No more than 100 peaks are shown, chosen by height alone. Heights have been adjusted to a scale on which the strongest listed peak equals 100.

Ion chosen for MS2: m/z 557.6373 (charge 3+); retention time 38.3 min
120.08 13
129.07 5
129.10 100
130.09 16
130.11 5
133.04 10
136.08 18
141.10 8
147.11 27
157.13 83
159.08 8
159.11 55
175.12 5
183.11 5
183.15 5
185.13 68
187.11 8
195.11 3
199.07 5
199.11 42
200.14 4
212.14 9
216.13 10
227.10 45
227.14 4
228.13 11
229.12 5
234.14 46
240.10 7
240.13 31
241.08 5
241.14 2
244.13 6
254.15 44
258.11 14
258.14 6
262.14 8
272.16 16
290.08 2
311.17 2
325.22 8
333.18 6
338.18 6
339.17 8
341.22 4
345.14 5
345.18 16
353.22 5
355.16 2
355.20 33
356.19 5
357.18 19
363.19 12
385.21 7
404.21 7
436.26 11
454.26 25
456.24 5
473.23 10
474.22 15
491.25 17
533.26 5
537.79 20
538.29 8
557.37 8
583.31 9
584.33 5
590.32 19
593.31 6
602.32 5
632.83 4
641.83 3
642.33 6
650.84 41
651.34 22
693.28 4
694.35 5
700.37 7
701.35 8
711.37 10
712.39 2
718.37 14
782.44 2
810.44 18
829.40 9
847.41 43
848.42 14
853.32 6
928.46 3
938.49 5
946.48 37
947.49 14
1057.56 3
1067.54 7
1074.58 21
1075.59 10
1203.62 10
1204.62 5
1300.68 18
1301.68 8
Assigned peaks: 147.11 [y1]; 234.14 [y2]; 363.19 [y3]; 491.25 [y4]; 590.32 [y5]; 718.37 [y6]; 847.41 [y7]; 946.48 [y8]; 1074.58 [y9]; 537.79 [y9++]; 1203.62 [y10]; 602.32 [y10++]; 1300.68 [y11]; 650.84 [y11++]; 700.37 [y12++]; 185.13 [b2]; 272.16 [b3]; 129.10 [y1-H2O]; 130.09 [y1-NH3]; 216.13 [y2-H2O]; 345.18 [y3-H2O]; 473.23 [y4-H2O]; 474.22 [y4-NH3]; 701.35 [y6-NH3]; 829.40 [y7-H2O]; 1057.56 [y9-NH3]; 593.31 [y10-H2O++]; 641.83 [y11-H2O++]; 642.33 [y11-NH3++]; 254.15 [b3-H2O]; 353.22 [b4-H2O]; 157.13 [a2]; 159.08 [internal AS]; 159.11 [internal SV-CO]; 187.11 [internal SV]; 199.11 [internal PE-CO]; 200.14 [internal QV-CO]; 227.10 [internal PE]; 228.13 [internal QV]; 229.12 [internal VE]; 240.10 [internal EQ-H2O]; 240.13 [internal EK-H2O]; 258.11 [internal EQ]; 258.14 [internal EK]; 339.17 [internal VEQ-H2O]; 345.14 [internal QES]; 355.20 [internal PEK]; 356.19 [internal QVQ]; 357.18 [internal VEQ]; 454.26 [internal VPEK]; 456.24 [internal VEQV]; 583.31 [internal PEKVE]; 711.37 [internal PEKVEQ]; 130.11 [y1-H2O M+1]; 241.14 [internal EK-H2O M+1]; 538.29 [y9++ M+1]; 651.34 [y11++ M+1]; 848.42 [y7 M+1]; 947.49 [y8 M+1]; 1075.59 [y9 M+1]; 1204.62 [y10 M+1]; 1301.68 [y11 M+1]
Rank 1: IASVPEKVEQVQESK
Match probability: 99%
Could also be: none in contention
Chemical formula: C72H123N19O26 | Theoretical neutral mass: 1669.8887 Da | Error: +0.8 ppm | Matched intensity: 83% | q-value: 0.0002 | Organism: Treponema denticola | Measured neutral mass: 1669.890 Da
Apparently also in the isolation window: YKAILTEC[Carbamidomethyl]C[Carbamidomethyl]EAADK [z=3] - 262.14 [y2]; 333.18 [y3]; 404.21 [y4]; 533.26 [y5]; 853.32 [y7]

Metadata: Sample species: Treponema denticola ATCC 35405. Recorded for this sample: strain: ATCC 35405. Proteolysis: trypsin. Mass spectrometer: Q Exactive.